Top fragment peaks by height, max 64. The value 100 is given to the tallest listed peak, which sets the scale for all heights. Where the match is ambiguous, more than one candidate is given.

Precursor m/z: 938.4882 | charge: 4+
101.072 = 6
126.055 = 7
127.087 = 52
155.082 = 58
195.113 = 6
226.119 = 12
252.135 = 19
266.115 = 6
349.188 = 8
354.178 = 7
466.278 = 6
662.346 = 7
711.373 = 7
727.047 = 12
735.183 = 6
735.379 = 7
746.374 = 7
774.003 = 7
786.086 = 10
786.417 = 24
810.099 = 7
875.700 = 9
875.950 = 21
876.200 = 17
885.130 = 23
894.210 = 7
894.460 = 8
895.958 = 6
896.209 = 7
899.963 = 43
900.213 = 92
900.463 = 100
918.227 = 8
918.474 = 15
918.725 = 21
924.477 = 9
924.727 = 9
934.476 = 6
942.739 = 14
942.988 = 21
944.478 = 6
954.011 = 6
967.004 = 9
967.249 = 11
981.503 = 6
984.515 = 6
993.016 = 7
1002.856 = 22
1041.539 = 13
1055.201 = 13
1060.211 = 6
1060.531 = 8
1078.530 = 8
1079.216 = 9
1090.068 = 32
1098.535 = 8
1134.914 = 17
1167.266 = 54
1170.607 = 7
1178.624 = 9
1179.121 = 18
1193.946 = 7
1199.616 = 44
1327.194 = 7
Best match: GPPPPAGGNPQQPQAPPAGQPQ[Deamidated]GPPRPPQGGRPSRPPQ (0.20); GPPPPAGGNPQQPQAPPAGQPQGPPRPPQGGRPSRPPQ selected as M+1 (0.15); GPPPPAGGNPQQPQAPPAGQPQGPPRPPQ[Deamidated]GGRPSRPPQ (0.15); GPPPPAGGNPQQPQAPPAGQPQGPPRPPQGGRPSRPPQ[Deamidated] (0.05)
Observed mass: 3749.924 Da
Assigned peaks for the first candidate:
101.072 = 6 immonium Q
126.055 = 7 ?
127.087 = 52 a2
155.082 = 58 b2
195.113 = 6 ?
226.119 = 12 y2-H2O
252.135 = 19 b3
266.115 = 6 ?
349.188 = 8 b4
354.178 = 7 int PQQ
466.278 = 6 ?
662.346 = 7 ?
711.373 = 7 ?
727.047 = 12 ?
735.183 = 6 ?
735.379 = 7 ?
746.374 = 7 ?
774.003 = 7 ?
786.086 = 10 ?
786.417 = 24 y23³⁺
810.099 = 7 y24³⁺
875.700 = 9 y35⁴⁺
875.950 = 21 y35⁴⁺ M+1
876.200 = 17 y35⁴⁺ M+2
885.130 = 23 y26³⁺
894.210 = 7 ?
894.460 = 8 ?
895.958 = 6 ?
896.209 = 7 ?
899.963 = 43 y36⁴⁺
900.213 = 92 y36⁴⁺ M+1
900.463 = 100 y36⁴⁺ M+2
918.227 = 8 ?
918.474 = 15 ?
918.725 = 21 ?
924.477 = 9 ?
924.727 = 9 ?
934.476 = 6 ?
942.739 = 14 ?
942.988 = 21 ?
944.478 = 6 ?
954.011 = 6 y18²⁺
967.004 = 9 ?
967.249 = 11 ?
981.503 = 6 ?
984.515 = 6 ?
993.016 = 7 ?
1002.856 = 22 y29³⁺
1041.539 = 13 ?
1055.201 = 13 ?
1060.211 = 6 ?
1060.531 = 8 ?
1078.530 = 8 ?
1079.216 = 9 ?
1090.068 = 32 ?
1098.535 = 8 b12
1134.914 = 17 y34³⁺
1167.266 = 54 y35³⁺
1170.607 = 7 y23-NH3²⁺
1178.624 = 9 ?
1179.121 = 18 y23²⁺
1193.946 = 7 ?
1199.616 = 44 y36³⁺
1327.194 = 7 y26²⁺

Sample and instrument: The sample under study is from Homo sapiens. Conditions of this sample: material: stimulated saliva; extract: LysC and trypsin digest; method: nano-LC C18 reversed phase, Q Exactive HF, top12 DDA HCD. Acquired with HCD fragmentation.